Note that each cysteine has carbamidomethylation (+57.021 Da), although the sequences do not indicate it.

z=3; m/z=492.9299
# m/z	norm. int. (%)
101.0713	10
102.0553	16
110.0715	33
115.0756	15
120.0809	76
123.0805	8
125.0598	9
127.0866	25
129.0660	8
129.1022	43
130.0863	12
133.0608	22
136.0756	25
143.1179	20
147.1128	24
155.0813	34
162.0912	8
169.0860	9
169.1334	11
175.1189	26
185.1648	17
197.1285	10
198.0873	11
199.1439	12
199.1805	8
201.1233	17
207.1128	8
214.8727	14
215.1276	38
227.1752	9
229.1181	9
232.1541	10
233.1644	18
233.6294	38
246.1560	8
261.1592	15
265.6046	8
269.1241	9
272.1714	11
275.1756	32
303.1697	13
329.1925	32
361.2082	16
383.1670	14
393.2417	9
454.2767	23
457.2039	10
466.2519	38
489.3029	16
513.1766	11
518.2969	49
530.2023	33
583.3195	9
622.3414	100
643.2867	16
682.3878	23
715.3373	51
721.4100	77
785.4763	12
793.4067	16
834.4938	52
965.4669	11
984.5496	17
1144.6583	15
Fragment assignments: {"175.1189": "y1", "272.1714": "y2", "329.1925": "y3", "466.2519": "y4", "233.6294": "y4 2+", "622.3414": "y6", "721.4100": "y7", "361.2082": "y7 2+", "834.4938": "y8", "155.0813": "b2", "269.1241": "b3", "383.1670": "b4", "530.2023": "b5", "643.2867": "b6", "1144.6583": "y11-CH4SO", "513.1766": "b5-NH3", "127.0866": "a2", "199.1805": "int LL-CO", "227.1752": "int LL", "110.0715": "Imm-H"}
Plausible peptides:
* [Delta:H(2)C(2)]-AGNNM[Oxidation]LLVGVHGPR (moderate)
Neutral mass: 1475.768 Da

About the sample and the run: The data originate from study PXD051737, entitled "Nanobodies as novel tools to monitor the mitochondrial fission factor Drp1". The sample comes from Homo sapiens. Digestion: trypsin. Analysis was carried out on Q Exactive HF. Processing: isotope clusters collapsed and converted to charge 1; other peaks left as measured.